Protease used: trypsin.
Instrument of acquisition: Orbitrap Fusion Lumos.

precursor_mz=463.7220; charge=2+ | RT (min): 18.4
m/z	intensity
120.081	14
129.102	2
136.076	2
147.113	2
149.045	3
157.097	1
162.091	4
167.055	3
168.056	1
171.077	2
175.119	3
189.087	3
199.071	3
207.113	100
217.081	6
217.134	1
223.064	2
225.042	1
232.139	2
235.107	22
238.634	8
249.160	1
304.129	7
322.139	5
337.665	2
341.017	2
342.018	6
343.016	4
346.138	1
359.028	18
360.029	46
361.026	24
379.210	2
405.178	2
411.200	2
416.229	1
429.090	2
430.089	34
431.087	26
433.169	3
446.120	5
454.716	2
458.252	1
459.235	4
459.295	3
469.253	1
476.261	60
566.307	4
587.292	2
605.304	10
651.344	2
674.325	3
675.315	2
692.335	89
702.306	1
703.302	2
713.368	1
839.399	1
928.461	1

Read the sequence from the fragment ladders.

The uncharged mass of the precursor at m/z 463.7220 (2+) is 925.429 Da.

In the y series, reading runs from the C-terminus and begins at water plus a proton (19.018):
y1 175.119: +156.101 = R
y2 232.139: +57.020 = G
y3 379.210: +147.071 = F
y4 476.261: +97.051 = P
y5 605.304: +129.043 = E
y6 692.335: +87.031 = S
y7 839.399: +147.064 = F
MH+ exceeds the last y ion by 87.04, corresponding to S

In the b series, reading runs from the N-terminus and begins at a proton (1.007):
b2 235.107: +234.100 = a gap consistent with A + Y, or F + S, or H + P
b3 322.139: +87.032 = S

SFSEPFGR, calculated mass 925.429 Da, is the peptide that was matched.

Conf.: 0.99
Peak labels:
175.119	y1 +R
232.139	y2 +G
379.210	y3 +F
476.261	y4 +P
238.634	y4^2
605.304	y5 +E
692.335	y6 +S
839.399	y7 +F
235.107	b2 +SF
322.139	b3 +S
458.252	y4-H2O
459.235	y4-NH3
587.292	y5-H2O
674.325	y6-H2O
675.315	y6-NH3
337.665	y6-H2O^2
411.200	y7-H2O^2
304.129	b3-H2O
433.169	b4-H2O
207.113	a2
454.716	prec-H2O^2
189.087	internal SE-CO
199.071	internal SE-H2O
217.081	internal SE
120.081	F immonium